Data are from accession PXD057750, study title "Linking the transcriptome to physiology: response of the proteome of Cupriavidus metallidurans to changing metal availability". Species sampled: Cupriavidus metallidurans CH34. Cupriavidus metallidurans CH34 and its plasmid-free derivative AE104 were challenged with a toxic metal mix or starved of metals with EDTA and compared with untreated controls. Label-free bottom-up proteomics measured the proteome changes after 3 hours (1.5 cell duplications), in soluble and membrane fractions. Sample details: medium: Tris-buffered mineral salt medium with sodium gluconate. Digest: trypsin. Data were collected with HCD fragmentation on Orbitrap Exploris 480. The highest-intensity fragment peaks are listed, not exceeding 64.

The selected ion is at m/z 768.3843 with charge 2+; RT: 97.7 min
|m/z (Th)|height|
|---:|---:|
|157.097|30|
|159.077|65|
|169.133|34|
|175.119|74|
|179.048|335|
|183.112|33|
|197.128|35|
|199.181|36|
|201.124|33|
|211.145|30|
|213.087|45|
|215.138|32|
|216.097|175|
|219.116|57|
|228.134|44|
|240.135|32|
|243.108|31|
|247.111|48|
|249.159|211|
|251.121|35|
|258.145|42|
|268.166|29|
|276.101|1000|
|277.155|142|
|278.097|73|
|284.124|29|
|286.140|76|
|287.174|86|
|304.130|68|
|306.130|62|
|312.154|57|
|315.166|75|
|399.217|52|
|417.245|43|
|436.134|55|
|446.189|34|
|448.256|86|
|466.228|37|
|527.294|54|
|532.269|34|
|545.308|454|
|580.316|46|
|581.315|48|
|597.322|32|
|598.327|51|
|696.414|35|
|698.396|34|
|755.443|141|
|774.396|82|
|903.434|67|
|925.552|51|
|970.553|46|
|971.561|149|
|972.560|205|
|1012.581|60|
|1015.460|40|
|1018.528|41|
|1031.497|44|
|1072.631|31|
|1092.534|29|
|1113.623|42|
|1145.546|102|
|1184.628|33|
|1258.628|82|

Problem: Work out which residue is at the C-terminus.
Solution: Lysine, i.e. K.

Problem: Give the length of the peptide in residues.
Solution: 15 residues in total.

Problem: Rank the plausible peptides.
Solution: MGSM(ox)TSGLPLPPGFK (0.95)

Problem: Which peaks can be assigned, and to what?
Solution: {"internal-SGL-H2O": 240.135, "internal-SGL": 258.145, "internal-GLP": 268.166, "b3": 276.101, "y2-NH3": 277.155, "y4": 448.256, "y5": 545.308, "y7": 755.443, "y9": 925.552, "y10": 1012.581, "y11": 1113.623}

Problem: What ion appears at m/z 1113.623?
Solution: m/z 1113.623 = y11; the last 11 residues (TSGLPLPPGFK), charge 1+.

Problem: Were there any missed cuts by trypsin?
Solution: No.

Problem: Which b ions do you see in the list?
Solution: b3.